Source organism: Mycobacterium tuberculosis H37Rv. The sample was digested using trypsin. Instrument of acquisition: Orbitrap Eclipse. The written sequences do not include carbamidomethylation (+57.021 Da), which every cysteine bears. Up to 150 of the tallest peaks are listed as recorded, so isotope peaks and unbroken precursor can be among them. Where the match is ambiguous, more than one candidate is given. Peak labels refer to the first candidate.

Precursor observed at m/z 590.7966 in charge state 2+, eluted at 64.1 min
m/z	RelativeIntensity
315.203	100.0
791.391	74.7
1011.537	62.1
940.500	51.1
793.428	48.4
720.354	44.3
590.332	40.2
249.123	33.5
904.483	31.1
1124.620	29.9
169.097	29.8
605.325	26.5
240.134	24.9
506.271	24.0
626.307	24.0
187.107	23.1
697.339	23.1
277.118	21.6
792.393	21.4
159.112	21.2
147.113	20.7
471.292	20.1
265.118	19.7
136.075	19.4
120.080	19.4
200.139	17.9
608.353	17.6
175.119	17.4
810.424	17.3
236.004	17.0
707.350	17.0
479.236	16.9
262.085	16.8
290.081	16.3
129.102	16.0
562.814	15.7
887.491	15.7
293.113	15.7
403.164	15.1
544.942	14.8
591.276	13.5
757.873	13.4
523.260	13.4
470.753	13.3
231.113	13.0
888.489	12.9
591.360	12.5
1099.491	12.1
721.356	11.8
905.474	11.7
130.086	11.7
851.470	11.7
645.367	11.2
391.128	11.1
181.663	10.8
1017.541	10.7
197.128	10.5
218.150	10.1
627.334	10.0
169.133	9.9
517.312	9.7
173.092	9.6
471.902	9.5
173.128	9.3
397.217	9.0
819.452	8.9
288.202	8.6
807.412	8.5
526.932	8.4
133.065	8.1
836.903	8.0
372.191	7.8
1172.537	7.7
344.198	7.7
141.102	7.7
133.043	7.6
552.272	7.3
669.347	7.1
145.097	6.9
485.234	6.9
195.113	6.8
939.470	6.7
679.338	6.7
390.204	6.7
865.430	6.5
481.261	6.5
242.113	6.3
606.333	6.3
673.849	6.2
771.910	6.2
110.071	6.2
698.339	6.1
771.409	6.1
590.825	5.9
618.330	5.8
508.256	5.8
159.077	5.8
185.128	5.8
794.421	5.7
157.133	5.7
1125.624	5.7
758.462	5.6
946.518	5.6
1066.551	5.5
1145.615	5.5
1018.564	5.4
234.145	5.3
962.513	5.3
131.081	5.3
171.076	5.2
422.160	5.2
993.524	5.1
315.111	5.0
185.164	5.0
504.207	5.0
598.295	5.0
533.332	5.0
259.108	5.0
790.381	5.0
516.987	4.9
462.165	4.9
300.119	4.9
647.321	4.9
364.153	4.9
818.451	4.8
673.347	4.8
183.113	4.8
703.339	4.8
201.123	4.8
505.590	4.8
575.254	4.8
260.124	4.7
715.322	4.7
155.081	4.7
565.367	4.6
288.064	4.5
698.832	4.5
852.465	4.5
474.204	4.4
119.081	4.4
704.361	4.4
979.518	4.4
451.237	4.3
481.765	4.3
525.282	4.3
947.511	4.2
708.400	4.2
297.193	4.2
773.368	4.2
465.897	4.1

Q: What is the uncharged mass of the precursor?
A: Taking the proton mass 1.00728 off the m/z and then multiplying by 2 gives 1179.579 Da.

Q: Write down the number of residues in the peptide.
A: The peptide is 10 residues long.

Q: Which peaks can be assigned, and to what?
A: y1 +R at 175.119; y2 +I at 288.202; y5 +TSE at 605.325; y6 +D at 720.354; y7 +A at 791.391; y8 +I at 904.483; b2 +EF at 277.118; b3 +I at 390.204; y7-H2O at 773.368; b2-H2O at 259.108; b3-H2O at 372.191; a2 at 249.123; imm F at 120.080; y5 13C at 606.333; y6 13C at 721.356; y7 13C at 792.393

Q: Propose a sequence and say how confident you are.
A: EFIADTSEIR
How sure: high, 99%
Could also be: none found
Probable second peptide in the scan: VSATCELAFGQHGVPAK (3+), giving y1 at 147.113; b2 at 187.107; y2 at 218.150; y3 at 315.203; y5 at 471.292; y6 at 608.353; y8 at 793.428; y9 at 940.500; y10 at 1011.537; y11 at 1124.620